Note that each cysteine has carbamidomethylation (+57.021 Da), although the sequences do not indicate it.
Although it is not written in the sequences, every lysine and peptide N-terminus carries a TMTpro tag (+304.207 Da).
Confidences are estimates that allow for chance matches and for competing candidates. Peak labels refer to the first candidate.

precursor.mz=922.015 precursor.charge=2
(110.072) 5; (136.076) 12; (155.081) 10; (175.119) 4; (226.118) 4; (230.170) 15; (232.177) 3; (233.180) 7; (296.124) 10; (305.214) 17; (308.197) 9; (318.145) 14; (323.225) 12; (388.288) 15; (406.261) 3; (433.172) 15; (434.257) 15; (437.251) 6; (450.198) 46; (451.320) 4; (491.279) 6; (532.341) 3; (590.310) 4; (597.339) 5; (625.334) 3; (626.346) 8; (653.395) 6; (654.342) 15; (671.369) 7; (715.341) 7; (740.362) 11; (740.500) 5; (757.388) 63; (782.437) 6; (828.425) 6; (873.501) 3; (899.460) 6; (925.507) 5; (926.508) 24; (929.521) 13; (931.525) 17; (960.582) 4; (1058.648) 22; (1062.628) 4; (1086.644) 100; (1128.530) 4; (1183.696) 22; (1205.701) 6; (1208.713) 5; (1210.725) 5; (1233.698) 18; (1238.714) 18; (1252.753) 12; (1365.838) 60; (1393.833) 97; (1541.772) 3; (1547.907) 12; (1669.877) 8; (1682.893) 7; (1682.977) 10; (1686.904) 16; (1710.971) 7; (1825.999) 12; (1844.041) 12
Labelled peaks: y2 (296.12), y4 (450.20), y7 (757.39), b1 (434.26), b2 (491.28), b3 (654.34), b4 (1086.64), b5 (1183.70), b7 (1393.83), b9 (1547.91), b10 (1710.97), y4-NH3 (433.17), y7-NH3 (740.36), a1 (406.26), a3 (626.35), a4 (1058.65), a7 (1365.84), a10 (1682.98), int(PG) (155.08), int(PPL) (308.20), int(PGY) (318.15), int(PPLPGY) (625.33), int(GYK) (653.40), int(KPPL) (740.50), imm Y (136.08), whole tag (305.21)
Proposed sequence: EGYKPPLPGYN
Certainty: confident, 99%
Formula: C74[13C]14H133N15[15N]4O23
Theoretical neutral mass: 1842.0173 Da
Cleavages seen: 8 of 10
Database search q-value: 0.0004
Protein's organism: Python bivittatus

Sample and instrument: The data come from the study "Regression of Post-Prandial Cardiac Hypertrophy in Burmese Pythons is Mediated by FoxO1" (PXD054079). Taxon: Python bivittatus. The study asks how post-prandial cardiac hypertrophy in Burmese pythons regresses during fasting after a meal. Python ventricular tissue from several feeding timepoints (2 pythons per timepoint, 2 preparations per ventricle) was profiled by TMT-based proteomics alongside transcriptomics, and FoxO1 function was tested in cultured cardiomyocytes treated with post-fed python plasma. The sample: material: heart ventricle tissue; mixed: pooled feeding timepoints (TMT multiplex). Cleaved with trypsin. Instrument: Q Exactive HF-X. These are deconvoluted peaks, so an ion of higher charge, the precursor included, can appear at its 1+ m/z.